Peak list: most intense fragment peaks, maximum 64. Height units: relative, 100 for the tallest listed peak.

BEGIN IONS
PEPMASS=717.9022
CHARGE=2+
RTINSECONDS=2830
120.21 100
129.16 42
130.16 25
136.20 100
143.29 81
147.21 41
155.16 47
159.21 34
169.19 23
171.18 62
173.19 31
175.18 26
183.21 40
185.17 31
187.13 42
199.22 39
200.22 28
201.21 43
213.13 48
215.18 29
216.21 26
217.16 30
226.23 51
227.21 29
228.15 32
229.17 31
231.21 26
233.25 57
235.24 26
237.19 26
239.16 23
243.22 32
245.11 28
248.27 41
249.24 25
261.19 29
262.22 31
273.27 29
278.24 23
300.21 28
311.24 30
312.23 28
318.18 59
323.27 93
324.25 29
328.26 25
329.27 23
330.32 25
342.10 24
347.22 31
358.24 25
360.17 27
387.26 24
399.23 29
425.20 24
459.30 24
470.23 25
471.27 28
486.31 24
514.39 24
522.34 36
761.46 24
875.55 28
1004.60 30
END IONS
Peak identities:
147.21  y1
248.27  y2
347.22  y3
761.46  y7
875.55  y8
1004.60  y9
171.18  b2
318.18  b3
129.16  y1-H2O
231.21  y2-NH3
330.32  y3-NH3
300.21  b3-H2O
143.29  a2
120.21  immonium F
Likeliest peptide: GLFLENGPFIVTK 99%
Mods: none
Molecular formula: C69H107N15O18
Precursor mass error: -1.4 ppm
Bonds covered: 8 of 12
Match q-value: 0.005
Neutral mass: 1433.790 Da
Cleavage: one end was not made by the enzyme

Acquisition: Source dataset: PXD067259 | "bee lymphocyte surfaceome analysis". Sample origin: Apis mellifera. The sample: material: hemocytes; extract: cell-surface tryptic shaving peptides. Enzymatic digestion was performed using trypsin. How were the spectra acquired? On Orbitrap Exploris 240, using HCD. The fragment scans are low resolution (about ±0.5 m/z).